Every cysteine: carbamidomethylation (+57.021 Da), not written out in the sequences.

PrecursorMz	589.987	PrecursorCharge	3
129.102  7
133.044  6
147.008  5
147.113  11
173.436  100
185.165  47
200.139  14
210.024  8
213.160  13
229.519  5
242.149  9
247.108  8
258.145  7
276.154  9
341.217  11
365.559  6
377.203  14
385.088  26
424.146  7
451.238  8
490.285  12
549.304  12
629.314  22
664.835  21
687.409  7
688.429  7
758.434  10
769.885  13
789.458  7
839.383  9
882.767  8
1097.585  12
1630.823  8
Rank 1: VIQVACGGGHTVVLTEK (0.99)
Modified residues: only the fixed ones
Formula: C76H130N22O24S
Monoisotopic mass: 1766.9349 Da
Backbone bonds with an ion: 11 of 16
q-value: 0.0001
Protein's organism: Mus musculus
Fragment matches: y1 147.11, y2 276.15, y3 377.20, y4 490.29, y6 688.43, y7 789.46, y11 1097.59, y11^2 549.30, y12^2 629.31, y13^2 664.84, b2 213.16, b3 341.22, y1-18 129.10, y2-18 258.15, y15-17^2 769.89, a2 185.17, int(IQ) 242.15, C(cam) immonium 133.04

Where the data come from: The analysed material came from Mus musculus. Immunoprecipitation of SLX/SLXL1 from mouse testis lysate followed by mass spectrometry. Testes from wild type, Slx knockout, Slxl1 knockout and double knockout males were compared to identify interacting proteins. Sample conditions: material: testis lysate; treatment: SLX/SLXL1 antibody immunoprecipitation. Peptides were generated by digestion with trypsin. Dissociation method: HCD.